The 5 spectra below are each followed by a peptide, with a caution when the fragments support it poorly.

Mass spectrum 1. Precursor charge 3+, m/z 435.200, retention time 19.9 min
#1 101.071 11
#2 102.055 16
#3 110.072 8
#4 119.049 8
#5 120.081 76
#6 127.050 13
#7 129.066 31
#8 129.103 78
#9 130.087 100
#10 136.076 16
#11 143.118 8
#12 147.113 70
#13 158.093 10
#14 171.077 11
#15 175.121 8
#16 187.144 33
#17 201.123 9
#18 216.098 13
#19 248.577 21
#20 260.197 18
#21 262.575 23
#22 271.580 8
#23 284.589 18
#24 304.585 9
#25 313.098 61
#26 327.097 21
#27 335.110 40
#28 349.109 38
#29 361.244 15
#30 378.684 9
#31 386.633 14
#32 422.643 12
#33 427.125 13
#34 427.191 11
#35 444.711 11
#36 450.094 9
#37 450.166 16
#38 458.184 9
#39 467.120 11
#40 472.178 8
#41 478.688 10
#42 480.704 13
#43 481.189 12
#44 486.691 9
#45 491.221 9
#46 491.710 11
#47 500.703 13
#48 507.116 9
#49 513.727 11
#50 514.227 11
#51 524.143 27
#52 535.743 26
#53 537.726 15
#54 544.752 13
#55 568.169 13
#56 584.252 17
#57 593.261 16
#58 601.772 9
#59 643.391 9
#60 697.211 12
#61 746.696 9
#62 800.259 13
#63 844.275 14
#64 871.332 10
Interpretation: TNAENEFVTIK and a calcium ion in place of two protons (+37.947 Da), position not fixed by the fragments
Assignment confidence: 0.90
Protein match: Keratin, type II cytoskeletal 1 (KRT1, P04264) | Residues: 278-288 | Measured neutral mass: 1302.578 Da
Marked peaks: y1 at 147.11, y2 at 260.20, y3 at 361.24, y9(2+) at 544.75, y10(2+) at 601.77, b2 at 216.10, b5 at 568.17, b6 at 697.21, b7 at 844.28, y1-H2O at 129.10, y1-NH3 at 130.09, y9-H2O(2+) at 535.74, y10-NH3(2+) at 593.26, int NAE[Cation:Ca]N at 467.12, imm. E at 102.06, imm. F at 120.08

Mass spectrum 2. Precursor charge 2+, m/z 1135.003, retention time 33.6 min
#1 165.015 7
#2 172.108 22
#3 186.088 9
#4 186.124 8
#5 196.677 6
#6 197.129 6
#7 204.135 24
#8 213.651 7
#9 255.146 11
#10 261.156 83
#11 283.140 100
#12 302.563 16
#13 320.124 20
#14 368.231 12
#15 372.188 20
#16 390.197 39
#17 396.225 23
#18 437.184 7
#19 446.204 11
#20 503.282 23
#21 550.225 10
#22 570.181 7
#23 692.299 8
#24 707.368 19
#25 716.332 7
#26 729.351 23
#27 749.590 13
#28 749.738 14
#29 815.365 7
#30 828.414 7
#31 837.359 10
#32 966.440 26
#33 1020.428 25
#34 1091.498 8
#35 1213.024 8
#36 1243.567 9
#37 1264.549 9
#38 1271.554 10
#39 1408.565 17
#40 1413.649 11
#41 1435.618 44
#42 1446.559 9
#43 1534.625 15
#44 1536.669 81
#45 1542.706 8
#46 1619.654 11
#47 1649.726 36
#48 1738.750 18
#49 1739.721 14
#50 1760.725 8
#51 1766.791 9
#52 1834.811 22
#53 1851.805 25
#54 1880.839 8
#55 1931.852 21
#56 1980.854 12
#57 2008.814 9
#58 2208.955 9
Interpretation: not identified
Measured neutral mass: 2267.991 Da

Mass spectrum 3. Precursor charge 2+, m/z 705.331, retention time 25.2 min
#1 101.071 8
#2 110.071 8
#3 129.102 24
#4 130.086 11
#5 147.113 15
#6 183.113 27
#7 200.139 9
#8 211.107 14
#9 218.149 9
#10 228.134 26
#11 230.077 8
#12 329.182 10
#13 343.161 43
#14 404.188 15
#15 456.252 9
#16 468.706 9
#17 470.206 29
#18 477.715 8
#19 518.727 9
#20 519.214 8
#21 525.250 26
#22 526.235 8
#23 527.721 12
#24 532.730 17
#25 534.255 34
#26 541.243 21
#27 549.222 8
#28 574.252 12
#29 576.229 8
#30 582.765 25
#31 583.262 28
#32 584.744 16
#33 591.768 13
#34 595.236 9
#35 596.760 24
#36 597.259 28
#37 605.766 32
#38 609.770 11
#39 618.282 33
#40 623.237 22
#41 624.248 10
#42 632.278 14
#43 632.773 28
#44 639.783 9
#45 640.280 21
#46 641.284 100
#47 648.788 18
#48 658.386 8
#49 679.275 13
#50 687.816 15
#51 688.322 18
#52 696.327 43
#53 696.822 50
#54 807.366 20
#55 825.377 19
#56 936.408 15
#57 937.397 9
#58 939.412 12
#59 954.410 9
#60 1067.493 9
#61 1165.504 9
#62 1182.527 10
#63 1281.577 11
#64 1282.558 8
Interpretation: LNDLEEALQQAK plus a calcium ion in place of two protons (+37.947 Da), site not determined
Assignment confidence: 0.90
Protein match: Keratin, type II cytoskeletal 2 epidermal (KRT2, P35908) | Residues: 442-453 | Measured neutral mass: 1408.647 Da
Marked peaks: y1 at 147.11, y2 at 218.15, y6 at 658.39, y7 at 825.38, y8 at 954.41, y8(2+) at 477.72, y9 at 1067.49, y9(2+) at 534.26, y10 at 1182.53, y10(2+) at 591.77, y11(2+) at 648.79, b2 at 228.13, b3 at 343.16, b8 at 936.41, y1-H2O at 129.10, y1-NH3 at 130.09, y3-NH3 at 329.18, y7-H2O at 807.37, y7-H2O(2+) at 404.19, y8-NH3 at 937.40, y8-H2O(2+) at 468.71, y9-H2O(2+) at 525.25, y10-NH3 at 1165.50, y10-H2O(2+) at 582.77, y10-NH3(2+) at 583.26, y11-H2O(2+) at 639.78, y11-NH3(2+) at 640.28, b2-NH3 at 211.11, a2 at 200.14, p-H2O(2+) at 696.33, p-NH3(2+) at 696.82, int ND at 230.08, imm. Q at 101.07

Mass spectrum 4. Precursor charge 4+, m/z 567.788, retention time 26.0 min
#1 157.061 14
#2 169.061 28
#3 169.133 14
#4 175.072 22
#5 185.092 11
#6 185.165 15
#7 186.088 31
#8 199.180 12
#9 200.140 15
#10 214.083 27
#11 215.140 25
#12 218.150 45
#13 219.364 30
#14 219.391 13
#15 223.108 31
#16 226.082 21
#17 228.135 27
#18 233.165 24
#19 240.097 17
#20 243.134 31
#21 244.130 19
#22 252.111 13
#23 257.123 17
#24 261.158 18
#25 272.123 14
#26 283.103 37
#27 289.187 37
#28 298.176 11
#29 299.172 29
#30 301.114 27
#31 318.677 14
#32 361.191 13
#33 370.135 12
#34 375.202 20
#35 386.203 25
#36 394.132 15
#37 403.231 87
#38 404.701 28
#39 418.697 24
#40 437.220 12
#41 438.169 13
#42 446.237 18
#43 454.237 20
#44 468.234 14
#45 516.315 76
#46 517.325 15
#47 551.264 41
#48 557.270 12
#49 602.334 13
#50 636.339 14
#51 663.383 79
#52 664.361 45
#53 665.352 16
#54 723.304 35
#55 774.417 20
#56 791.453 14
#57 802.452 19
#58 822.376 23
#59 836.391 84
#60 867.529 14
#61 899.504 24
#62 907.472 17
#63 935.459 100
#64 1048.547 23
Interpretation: LGEHNID[Carbamidomethyl]VLEGNEQFINAAK
Assignment confidence: 0.70
Measured neutral mass: 2267.123 Da
Marked peaks: y2 at 218.15, y3 at 289.19, y4 at 403.23, y5 at 516.32, y6 at 663.38, b4 at 437.22, b5 at 551.26, b7 at 836.39, b7(2+) at 418.70, b8 at 935.46, b8(2+) at 468.23, b9 at 1048.55, y2-H2O at 200.14, y4-NH3 at 386.20, y7-NH3 at 774.42, int NA at 186.09, int LE-CO at 215.14, int NI at 228.14, int FI-CO at 233.17, int LE at 243.13, int D[Carbamidomethyl]V-CO at 244.13, int HN at 252.11, int NAA at 257.12, int FI at 261.16, int D[Carbamidomethyl]V at 272.12, int EGN-H2O at 283.10, int INA at 299.17, int EGN at 301.11, int FIN at 375.20, int FINA at 446.24

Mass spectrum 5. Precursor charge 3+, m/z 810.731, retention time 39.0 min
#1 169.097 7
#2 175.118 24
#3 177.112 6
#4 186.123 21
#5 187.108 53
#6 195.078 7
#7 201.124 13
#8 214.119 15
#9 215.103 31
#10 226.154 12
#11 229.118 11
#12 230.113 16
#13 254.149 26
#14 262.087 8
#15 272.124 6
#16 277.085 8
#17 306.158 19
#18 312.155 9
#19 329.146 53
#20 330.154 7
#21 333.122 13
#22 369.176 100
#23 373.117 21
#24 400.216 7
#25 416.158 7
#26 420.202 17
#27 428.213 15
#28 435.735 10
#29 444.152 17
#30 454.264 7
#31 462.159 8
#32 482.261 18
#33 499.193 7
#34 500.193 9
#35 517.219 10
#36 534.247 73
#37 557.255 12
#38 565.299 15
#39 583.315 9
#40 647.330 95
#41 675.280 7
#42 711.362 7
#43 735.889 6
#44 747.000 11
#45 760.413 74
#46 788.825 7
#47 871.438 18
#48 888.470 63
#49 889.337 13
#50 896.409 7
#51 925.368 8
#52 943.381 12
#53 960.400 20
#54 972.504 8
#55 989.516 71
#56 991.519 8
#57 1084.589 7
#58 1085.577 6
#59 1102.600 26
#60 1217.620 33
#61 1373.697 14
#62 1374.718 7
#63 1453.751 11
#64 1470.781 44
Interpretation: DVNVEM[Oxidation]NAAPGVDLTQLLNNMR
Assignment confidence: 0.99
Mods: oxidation on M6 | Chemical formula: C100H168N30O36S2 | Explained intensity: 82% | Cleavages seen: 15 of 21 | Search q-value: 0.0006 | Protein match: Keratin, type I cytoskeletal 10 (KRT10, P13645) | Residues: 301-322 | Measured neutral mass: 2429.171 Da
Marked peaks: y1 at 175.12, y2 at 306.16, y3 at 420.20, y4 at 534.25, y5 at 647.33, y6 at 760.41, y7 at 888.47, y8 at 989.52, y9 at 1102.60, y10 at 1217.62, y13 at 1470.78, y13(2+) at 735.89, b2 at 215.10, b3 at 329.15, b4 at 428.21, b5 at 557.26, b9 at 960.40, y4-NH3 at 517.22, y7-NH3 at 871.44, y8-NH3 at 972.50, y9-H2O at 1084.59, y9-NH3 at 1085.58, y13-NH3 at 1453.75, b9-CH4SO at 896.41, b9-NH3 at 943.38, a2 at 187.11, a4 at 400.22, int AP at 169.10, int VN-CO at 186.12, int VE-CO at 201.12, int VN at 214.12, int VE at 229.12, int TQ at 230.11, int PGV at 254.15, int M[Oxidation]N at 262.09, int GVD at 272.12, int EM[Oxidation] at 277.09, int M[Oxidation]NA at 333.12, int PGVD at 369.18, int PGVDL at 482.26

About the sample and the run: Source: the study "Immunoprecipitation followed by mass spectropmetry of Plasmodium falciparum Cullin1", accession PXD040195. Sample: Plasmodium falciparum 3D7. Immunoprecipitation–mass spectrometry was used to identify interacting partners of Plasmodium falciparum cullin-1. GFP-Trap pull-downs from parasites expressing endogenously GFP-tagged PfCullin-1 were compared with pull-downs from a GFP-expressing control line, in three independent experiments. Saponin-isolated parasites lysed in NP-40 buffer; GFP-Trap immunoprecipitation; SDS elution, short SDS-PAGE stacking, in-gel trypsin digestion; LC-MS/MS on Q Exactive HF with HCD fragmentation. Recorded for this sample: material: parasite lysate (asexual erythrocytic stages); genotype: GFP-expressing control; treatment: GFP-Trap immunoprecipitation; time: asynchronous culture; medium: RPMI 1640-albumax with human erythrocytes; extract: GFP-Trap eluate, in-gel tryptic digest. enzyme=trypsin. Fragmentation was carried out by HCD, with Q Exactive HF as the instrument.